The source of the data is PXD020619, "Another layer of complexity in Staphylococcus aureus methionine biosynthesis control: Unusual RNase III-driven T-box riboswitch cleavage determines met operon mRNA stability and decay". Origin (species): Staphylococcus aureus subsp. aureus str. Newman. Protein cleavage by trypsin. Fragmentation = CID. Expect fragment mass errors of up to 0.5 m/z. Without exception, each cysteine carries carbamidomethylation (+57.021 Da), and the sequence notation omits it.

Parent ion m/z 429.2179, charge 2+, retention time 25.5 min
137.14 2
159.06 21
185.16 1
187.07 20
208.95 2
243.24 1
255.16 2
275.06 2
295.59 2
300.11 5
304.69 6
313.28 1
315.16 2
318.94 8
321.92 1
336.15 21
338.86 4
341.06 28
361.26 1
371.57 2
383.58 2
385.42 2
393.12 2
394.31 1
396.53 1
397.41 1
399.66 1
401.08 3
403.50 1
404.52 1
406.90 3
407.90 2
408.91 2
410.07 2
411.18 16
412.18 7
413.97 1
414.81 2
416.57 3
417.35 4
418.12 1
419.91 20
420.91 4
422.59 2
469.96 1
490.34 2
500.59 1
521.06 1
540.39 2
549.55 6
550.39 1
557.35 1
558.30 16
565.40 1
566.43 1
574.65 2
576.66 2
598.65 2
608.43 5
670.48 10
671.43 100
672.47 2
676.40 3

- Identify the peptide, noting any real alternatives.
  - SVLENCK[Label:13C(6)15N(2)] - probable, 95%

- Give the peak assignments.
  a2 at 159.06, b2 at 187.07, b3 at 300.11, y5 2+ at 336.15, b4-H2O or y3-H2O at 411.18, y4 at 558.30, y5 at 671.43, y5 M+1 at 672.47

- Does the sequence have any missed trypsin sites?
  None were missed.

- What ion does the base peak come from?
  Identity of m/z 671.43: y5 - the last 5 residues (LENCK), charge 1+.